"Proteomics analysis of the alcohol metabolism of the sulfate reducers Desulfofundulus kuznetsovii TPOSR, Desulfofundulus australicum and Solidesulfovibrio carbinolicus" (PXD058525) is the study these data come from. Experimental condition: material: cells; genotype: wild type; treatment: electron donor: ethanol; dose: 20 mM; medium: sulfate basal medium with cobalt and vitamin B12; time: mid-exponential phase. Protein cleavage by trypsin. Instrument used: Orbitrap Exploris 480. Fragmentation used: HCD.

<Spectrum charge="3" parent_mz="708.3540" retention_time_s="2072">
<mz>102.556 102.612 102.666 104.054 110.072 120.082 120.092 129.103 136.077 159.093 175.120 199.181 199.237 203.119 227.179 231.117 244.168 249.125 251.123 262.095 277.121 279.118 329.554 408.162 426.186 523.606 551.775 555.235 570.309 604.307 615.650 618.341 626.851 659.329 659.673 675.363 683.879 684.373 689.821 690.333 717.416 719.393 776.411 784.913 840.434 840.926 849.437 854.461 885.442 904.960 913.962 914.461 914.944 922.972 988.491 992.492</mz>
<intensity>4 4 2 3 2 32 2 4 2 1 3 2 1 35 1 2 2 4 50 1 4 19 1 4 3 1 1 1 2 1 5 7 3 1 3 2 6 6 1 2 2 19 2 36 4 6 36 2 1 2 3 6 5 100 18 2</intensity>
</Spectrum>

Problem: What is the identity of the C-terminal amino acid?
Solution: Arginine, R.

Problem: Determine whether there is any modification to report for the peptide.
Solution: No, nothing to report.

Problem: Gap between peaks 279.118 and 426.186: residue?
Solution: Observed 147.068, residue mass 147.068, matched to phenylalanine (F).

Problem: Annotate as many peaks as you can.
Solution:
mz,ion
922.972,y15++
251.123,a2+
849.437,y14++
784.913,y13++
120.082,F immonium
719.393,y12++
279.118,b2+
988.491,y16++
618.341,y5+
683.879,y11++
914.461,y15-NH3++
840.926,y14-NH3++
615.650,y15+++
840.434,y14-H2O++
277.121,internal FE
249.125,internal FE-CO
408.162,internal MFE
626.851,y10++
175.120,y1+
426.186,b3+
913.962,y15-H2O++
104.054,M immonium
717.416,y6+
776.411,y13-NH3++
110.072,H immonium
675.363,y11-NH3++
570.309,y9++
854.461,y7+
555.235,b4+
159.093,W immonium
659.329,y16+++

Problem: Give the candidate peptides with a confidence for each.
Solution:
#1 FMFEMANIREHVSWIGR [99%]